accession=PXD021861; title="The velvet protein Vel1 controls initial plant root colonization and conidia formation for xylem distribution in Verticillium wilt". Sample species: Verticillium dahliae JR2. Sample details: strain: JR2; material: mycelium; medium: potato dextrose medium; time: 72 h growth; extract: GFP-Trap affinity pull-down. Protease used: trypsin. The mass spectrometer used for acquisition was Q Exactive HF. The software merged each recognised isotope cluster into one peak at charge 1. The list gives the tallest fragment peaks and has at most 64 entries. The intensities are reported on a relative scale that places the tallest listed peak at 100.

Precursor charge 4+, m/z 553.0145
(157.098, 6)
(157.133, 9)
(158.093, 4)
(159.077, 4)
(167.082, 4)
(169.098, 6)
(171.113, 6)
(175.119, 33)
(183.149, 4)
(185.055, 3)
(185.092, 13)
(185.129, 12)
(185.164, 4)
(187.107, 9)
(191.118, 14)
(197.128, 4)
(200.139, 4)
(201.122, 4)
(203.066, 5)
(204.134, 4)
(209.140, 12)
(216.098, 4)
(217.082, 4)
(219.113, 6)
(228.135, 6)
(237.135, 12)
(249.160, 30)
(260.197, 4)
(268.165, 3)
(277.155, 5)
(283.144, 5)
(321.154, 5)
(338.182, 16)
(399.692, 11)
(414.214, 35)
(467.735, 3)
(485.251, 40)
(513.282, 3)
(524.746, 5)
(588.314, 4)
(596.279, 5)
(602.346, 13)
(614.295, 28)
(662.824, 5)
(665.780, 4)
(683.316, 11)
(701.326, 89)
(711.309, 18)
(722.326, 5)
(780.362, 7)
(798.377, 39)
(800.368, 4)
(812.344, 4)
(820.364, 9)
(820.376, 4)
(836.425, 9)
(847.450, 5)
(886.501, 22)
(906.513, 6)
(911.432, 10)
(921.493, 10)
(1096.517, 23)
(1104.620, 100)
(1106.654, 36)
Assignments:
701.326 → y5
485.251 → y3
798.377 → y6
414.214 → b3
175.119 → y1
249.160 → a2
614.295 → y4
1096.517 → b10
338.182 → y2
185.092 → internal SP
237.135 → internal HV
209.140 → internal HV-CO
683.316 → y5-H2O
399.692 → y6^2
911.432 → b8
187.107 → internal VS
780.362 → y6-H2O
157.098 → internal SP-CO
169.098 → internal VS-H2O
228.135 → internal NL
321.154 → y2-NH3
203.066 → internal DS
277.155 → b2
596.279 → y4-H2O
662.824 → b12^2
200.139 → internal NL-CO
217.082 → internal SE
159.077 → internal SA
158.093 → y1-NH3
167.082 → internal SP-H2O
513.282 → b4
185.055 → internal DS-H2O
Sequence: YIHVSSHSANLDSPSEFYR, 99%
Modifications: none | Chemical formula: C98H141N27O32 | Matched intensity: 59% | Cleavages seen: 12 of 18 | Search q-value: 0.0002 | Protein's organism: Verticillium dahliae | Order not fixed by the main ion series: Y1-I2, S5-S8, A9-N10, L11-D12